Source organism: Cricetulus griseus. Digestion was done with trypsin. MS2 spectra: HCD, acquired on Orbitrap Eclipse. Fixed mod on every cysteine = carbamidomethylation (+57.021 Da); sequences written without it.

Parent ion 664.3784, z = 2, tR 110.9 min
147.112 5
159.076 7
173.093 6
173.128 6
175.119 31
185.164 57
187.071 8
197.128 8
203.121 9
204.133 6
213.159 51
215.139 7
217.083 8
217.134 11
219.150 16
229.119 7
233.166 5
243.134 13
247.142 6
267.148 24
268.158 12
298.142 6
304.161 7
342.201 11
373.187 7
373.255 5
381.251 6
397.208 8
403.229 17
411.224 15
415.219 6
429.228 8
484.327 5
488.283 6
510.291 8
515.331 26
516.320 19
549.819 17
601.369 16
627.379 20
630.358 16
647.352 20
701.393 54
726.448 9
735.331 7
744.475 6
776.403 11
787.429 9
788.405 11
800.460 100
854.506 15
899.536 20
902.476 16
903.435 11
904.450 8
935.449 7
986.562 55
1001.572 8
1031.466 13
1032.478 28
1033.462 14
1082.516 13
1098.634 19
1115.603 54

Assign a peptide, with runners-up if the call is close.
VLESVVADLLNR, high, 99%

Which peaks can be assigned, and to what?
159.08 [internal AD-CO] | 175.12 [y(1)] | 185.16 [a(2)] | 187.07 [internal AD] | 213.16 [b(2)] | 215.14 [internal LE-CO] | 217.08 [internal ES] | 229.12 [internal DL] | 243.13 [internal LE] | 342.20 [b(3)] | 411.22 [b(4)-H2O] | 415.22 [internal ESVV] | 429.23 [b(4)] | 510.29 [b(5)-H2O] | 515.33 [y(4)] | 627.38 [b(6)] | 630.36 [y(5)] | 701.39 [y(6)] | 800.46 [y(7)] | 899.54 [y(8)] | 986.56 [y(9)] | 1115.60 [y(10)]
Likely also present: MVPFQVPEILR, 2+, precursor 664.87. Ions: 726.45 [y(6)] | 854.51 [y(7)] | 1001.57 [y(8)] | 1098.63 [y(9)]